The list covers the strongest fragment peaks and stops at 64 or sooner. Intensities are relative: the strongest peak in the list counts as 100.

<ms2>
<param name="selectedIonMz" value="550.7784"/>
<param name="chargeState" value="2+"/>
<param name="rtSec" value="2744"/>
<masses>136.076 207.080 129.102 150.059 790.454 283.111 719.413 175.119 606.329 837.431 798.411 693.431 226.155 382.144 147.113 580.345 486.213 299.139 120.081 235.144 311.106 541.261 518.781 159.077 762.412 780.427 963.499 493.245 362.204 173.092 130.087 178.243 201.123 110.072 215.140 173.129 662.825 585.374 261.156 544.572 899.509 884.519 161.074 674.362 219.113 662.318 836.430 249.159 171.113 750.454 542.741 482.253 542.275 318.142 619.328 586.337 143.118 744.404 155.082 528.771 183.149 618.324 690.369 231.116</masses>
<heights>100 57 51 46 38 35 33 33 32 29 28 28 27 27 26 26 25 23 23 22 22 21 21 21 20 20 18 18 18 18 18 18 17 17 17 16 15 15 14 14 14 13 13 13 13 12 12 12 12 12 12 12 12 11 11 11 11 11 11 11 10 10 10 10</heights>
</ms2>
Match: M(+15.99)YAIIMTGGK
P(correct): 0.99
Next best: n/a
PTMs: oxidation on M1 | Chemical formula: C48H81N11O14S2 | Mass error: +1.5 ppm | Explained intensity: 34% | Cleavages seen: 7 of 9 | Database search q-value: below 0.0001 | Neutral mass: 1099.542 Da | Order not fixed by the main ion series: M1-Y2
Fragment ions: 129.102 y1-18; 130.087 y1-17; 136.076 immonium Y; 147.113 y1; 261.156 y3; 283.111 a2; 311.106 b2; 362.204 y4; 382.144 b3; 493.245 y5; 518.781 p-64^2+; 606.329 y6; 719.413 y7; 790.454 y8

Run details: The biological material was derived from Moorella thermoacetica ATCC 39073. Sample details: strain: ATCC 39073. The proteins underwent trypsin digestion. Instrument: Orbitrap Fusion Lumos (fragmentation by HCD).